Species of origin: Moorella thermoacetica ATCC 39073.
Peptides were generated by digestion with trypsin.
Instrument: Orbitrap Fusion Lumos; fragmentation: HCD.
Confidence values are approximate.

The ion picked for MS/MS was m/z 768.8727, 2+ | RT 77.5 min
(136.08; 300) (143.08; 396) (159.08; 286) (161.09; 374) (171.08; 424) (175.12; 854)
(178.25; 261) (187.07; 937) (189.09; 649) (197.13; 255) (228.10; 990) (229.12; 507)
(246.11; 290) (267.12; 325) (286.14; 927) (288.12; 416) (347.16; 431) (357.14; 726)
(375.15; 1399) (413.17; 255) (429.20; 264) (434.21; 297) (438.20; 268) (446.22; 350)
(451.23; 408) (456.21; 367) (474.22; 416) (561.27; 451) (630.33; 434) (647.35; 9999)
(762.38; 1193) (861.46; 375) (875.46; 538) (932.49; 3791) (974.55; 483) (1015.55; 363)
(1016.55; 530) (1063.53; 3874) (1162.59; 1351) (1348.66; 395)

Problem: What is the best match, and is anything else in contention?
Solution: STGEVMGIDPVFER - 0.99

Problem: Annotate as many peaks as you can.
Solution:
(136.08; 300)[n/a] (143.08; 396)[n/a] (159.08; 286)[internal TG] (161.09; 374)[a2] (171.08; 424)[b2-H2O] (175.12; 854)[y1]
(178.25; 261)[n/a] (187.07; 937)[internal GE] (189.09; 649)[b2] (197.13; 255)[internal PV] (228.10; 990)[b3-H2O] (229.12; 507)[internal EV]
(246.11; 290)[b3] (267.12; 325)[n/a] (286.14; 927)[internal GEV] (288.12; 416)[internal TGE] (347.16; 431)[a4] (357.14; 726)[b4-H2O]
(375.15; 1399)[b4] (413.17; 255)[n/a] (429.20; 264)[n/a] (434.21; 297)[y3-NH3] (438.20; 268)[n/a] (446.22; 350)[a5]
(451.23; 408)[y3] (456.21; 367)[b5-H2O] (474.22; 416)[b5] (561.27; 451)[n/a] (630.33; 434)[y5-NH3] (647.35; 9999)[y5]
(762.38; 1193)[y6] (861.46; 375)[n/a] (875.46; 538)[y7] (932.49; 3791)[y8] (974.55; 483)[n/a] (1015.55; 363)[n/a]
(1016.55; 530)[n/a] (1063.53; 3874)[y9] (1162.59; 1351)[y10] (1348.66; 395)[y12]